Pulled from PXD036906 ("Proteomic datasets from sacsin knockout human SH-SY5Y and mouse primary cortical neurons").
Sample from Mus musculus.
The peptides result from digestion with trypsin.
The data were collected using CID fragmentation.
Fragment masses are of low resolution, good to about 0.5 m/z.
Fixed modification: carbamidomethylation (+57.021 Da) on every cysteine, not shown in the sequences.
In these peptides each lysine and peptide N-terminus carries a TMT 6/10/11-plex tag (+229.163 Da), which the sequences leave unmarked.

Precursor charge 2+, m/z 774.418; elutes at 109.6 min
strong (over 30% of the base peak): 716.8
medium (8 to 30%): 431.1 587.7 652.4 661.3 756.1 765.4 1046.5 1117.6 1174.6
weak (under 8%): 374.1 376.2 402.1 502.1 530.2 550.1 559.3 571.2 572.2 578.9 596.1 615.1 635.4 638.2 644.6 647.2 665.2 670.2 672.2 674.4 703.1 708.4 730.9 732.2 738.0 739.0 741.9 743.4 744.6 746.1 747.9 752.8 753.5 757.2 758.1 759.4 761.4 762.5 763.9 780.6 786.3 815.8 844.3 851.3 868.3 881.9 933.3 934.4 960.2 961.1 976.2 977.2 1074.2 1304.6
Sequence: EIVTNFLAGFE(-h2o)P
Confidence in the match: 90%
Modified residues: dehydration on E11
Chemical formula: C71[13C]4H111N14[15N]O20
Intensity explained: 28%
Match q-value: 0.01
Protein match: ATP synthase F(1) complex subunit alpha, mitochondrial (Atp5f1a, Q03265)
Location: 542-553
Neutral mass: 1546.821 Da
Fragment matches: 374.1 (y3), 431.1 (y4), 502.1 (y5), 571.2 (b3), 572.2 (b3+i), 615.1 (y6), 672.2 (b4), 765.4 (prec-18(2+)), 786.3 (b5), 933.3 (b6), 934.4 (b6+i), 977.2 (y9), 1046.5 (b7), 1117.6 (b8), 1174.6 (b9), 1304.6 (b10-17)